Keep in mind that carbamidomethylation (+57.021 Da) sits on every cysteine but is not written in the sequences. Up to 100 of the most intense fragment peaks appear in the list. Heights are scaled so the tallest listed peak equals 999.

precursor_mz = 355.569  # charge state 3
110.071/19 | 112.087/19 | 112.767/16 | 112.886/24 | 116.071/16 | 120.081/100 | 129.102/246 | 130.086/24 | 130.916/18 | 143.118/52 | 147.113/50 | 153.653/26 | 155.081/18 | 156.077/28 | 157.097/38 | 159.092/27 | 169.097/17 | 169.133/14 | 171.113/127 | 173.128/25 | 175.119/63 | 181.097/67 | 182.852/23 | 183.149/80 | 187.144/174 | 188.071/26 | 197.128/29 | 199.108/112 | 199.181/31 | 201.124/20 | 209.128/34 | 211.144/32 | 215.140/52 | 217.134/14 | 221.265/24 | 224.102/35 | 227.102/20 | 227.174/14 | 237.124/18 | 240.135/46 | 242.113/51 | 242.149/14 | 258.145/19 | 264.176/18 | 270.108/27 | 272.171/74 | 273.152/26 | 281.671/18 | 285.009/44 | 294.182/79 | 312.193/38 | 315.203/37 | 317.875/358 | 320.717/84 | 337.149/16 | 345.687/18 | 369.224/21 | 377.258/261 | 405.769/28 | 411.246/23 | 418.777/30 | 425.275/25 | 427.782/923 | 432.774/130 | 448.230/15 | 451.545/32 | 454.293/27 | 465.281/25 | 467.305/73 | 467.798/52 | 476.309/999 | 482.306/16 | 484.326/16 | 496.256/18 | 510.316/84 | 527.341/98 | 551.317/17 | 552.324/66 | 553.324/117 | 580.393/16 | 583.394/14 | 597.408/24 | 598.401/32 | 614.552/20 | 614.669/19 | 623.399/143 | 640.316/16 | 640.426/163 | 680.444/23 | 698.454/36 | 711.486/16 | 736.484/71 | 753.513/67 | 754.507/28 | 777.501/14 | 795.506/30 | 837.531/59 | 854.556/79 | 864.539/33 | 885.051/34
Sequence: LPTIIVRPR (85%); alternatively LPTLIVRPR (15%)
The sequence fits with Ile and with Leu.
Mods: none; Elemental formula: C49H89N15O11; Calculated mass: 1063.6866 Da; Explained intensity: 68%; Bonds covered: 7 of 8
Annotation (top candidate): y1 at 175.12, y2 at 272.17, y4 at 527.34, y4++ at 264.18, y5 at 640.43, y5++ at 320.72, y6 at 753.51, y6++ at 377.26, y7 at 854.56, y7++ at 427.78, y8++ at 476.31, y8+++ at 317.88, b2 at 211.14, b3 at 312.19, b4 at 425.28, y3-NH3 at 411.25, y4-NH3 at 510.32, y5-NH3 at 623.40, y6-NH3 at 736.48, y7-NH3 at 837.53, y7-H2O++ at 418.78, y8-H2O++ at 467.31, y8-NH3++ at 467.80, b3-H2O at 294.18, a2 at 183.15, internal PT-CO at 171.11, internal PT-H2O at 181.10, internal TI-CO at 187.14, internal TI-H2O at 197.13, internal PT at 199.11, internal II-CO at 199.18, internal TI at 215.14, internal II at 227.17, internal PTIIVR at 680.44, imm(R-NH3) at 112.09

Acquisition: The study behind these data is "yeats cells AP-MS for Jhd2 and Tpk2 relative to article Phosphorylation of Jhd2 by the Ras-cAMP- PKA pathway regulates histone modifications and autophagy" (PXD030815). Sampled organism(s): Saccharomyces cerevisiae. The study asks how glucose availability, via the Ras-cAMP-PKA pathway, regulates histone H3K4 trimethylation through phosphorylation of the demethylase Jhd2 by the PKA subunit Tpk2. Affinity purification-mass spectrometry of tagged Jhd2 and Tpk2 from yeast was used to find interacting proteins and to map Jhd2 phosphorylation sites (S321, S340). Recorded for this sample: material: affinity-purified protein complexes from cell lysate; medium: YPD rich medium; time: grown to OD600 1.0; extract: anti-FLAG or IgG bead affinity purification, on-bead trypsin digest. The sample was digested using trypsin. The mass spectrometer used was Q Exactive HF, with HCD as the fragmentation method.